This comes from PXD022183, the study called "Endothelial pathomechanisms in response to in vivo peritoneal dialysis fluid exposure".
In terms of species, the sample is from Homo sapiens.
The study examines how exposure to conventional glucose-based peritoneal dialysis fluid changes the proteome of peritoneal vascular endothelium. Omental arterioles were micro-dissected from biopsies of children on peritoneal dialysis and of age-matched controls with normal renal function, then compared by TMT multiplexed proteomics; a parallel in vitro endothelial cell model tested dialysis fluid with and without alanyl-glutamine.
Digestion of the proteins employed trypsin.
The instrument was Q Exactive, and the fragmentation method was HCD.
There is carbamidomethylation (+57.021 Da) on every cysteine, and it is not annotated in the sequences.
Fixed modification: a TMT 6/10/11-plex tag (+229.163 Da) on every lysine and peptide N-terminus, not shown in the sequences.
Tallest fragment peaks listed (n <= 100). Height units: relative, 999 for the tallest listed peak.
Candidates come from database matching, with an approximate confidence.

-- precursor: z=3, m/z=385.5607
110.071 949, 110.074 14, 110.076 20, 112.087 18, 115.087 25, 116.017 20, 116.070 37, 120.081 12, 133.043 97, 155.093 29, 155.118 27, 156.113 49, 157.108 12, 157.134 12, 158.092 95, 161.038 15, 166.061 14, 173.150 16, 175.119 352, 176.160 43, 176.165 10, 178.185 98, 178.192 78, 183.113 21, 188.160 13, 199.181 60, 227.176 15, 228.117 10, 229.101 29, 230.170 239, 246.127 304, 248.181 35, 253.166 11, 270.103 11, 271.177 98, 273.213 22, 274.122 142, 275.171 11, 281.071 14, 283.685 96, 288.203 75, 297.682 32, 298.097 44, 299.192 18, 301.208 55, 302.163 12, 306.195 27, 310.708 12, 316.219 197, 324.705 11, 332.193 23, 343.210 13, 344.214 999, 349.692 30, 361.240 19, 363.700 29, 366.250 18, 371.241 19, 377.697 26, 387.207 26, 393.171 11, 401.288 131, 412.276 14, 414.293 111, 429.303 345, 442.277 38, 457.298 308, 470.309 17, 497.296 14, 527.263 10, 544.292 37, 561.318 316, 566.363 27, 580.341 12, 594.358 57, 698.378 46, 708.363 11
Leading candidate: NIHCLIR
Chance of being right: 99%
Chemical formula: C47[13C]4H88N15[15N]O12S; Calculated mass: 1153.6593 Da; Bond coverage: 6 of 6; Species: Homo sapiens; Neutral mass: 1153.660 Da; Residues the ladder does not order: none
Interpreted peaks: 175.119 y1 +R | 288.203 y2 +I | 401.288 y3 +L | 561.318 y4 +C | 698.378 y5 +H | 349.692 y5^2 | 344.214 b1 +N | 457.298 b2 +I | 594.358 b3 +H | 297.682 b3^2 | 377.697 b4^2 +C | 157.108 y1-H2O | 158.092 y1-NH3 | 271.177 y2-NH3 | 544.292 y4-NH3 | 316.219 a1 | 429.303 a2 | 566.363 a3 | 199.181 LI-CO internal | 227.176 LI internal | 246.127 CL-CO internal | 270.103 HC-CO internal | 274.122 CL internal | 298.097 HC internal | 387.207 CLI internal | 110.071 immonium H | 112.087 immonium R-NH3 | 133.043 immonium C(cam) | 230.170 whole tag